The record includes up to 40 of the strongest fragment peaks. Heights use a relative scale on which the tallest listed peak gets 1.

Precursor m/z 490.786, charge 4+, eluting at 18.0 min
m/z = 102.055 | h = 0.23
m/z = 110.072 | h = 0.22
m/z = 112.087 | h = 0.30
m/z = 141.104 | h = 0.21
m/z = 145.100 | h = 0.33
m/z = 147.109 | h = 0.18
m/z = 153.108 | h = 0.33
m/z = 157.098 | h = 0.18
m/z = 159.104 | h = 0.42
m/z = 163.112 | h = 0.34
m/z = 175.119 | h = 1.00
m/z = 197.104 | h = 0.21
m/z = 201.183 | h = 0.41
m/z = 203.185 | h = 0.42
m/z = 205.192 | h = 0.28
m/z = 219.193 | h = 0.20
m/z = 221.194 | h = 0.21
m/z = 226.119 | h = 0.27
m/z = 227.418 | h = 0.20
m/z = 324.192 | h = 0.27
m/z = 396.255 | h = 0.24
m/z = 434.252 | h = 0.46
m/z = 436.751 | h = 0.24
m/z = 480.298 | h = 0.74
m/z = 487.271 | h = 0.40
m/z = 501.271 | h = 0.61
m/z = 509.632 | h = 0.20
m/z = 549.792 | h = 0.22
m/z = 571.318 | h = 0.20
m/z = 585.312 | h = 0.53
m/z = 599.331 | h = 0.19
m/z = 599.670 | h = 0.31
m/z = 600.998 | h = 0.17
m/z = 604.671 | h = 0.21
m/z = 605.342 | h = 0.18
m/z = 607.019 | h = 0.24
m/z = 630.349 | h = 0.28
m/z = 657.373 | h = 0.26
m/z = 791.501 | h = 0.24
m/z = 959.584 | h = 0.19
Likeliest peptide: [iTRAQ8plex]-EGRPQEPAP[Oxidation]AK[iTRAQ8plex]R
P(correct): 70%
Alternatives: something unlisted [30%]
Measured neutral mass: 1959.115 Da
Assigned peaks: {"102.055": "imm. E", "112.087": "imm. R-NH3", "175.119": "y1", "226.119": "internal-PQ", "324.192": "b3++", "396.255": "y4++", "434.252": "b1", "436.751": "b5++", "480.298": "y6++", "501.271": "b6++", "509.632": "y11+++", "549.792": "b7++", "585.312": "b8++", "630.349": "b3-NH3", "657.373": "y9++", "791.501": "y4", "959.584": "y6"}

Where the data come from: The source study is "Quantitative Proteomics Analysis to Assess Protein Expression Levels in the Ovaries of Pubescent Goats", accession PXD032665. The sample was obtained from Capra hircus. Sample conditions: strain: Anhui white goat; material: ovary; itraq mix: prepubertal and pubertal ovaries. The digest was prepared with trypsin. Acquisition was done on Q Exactive HF.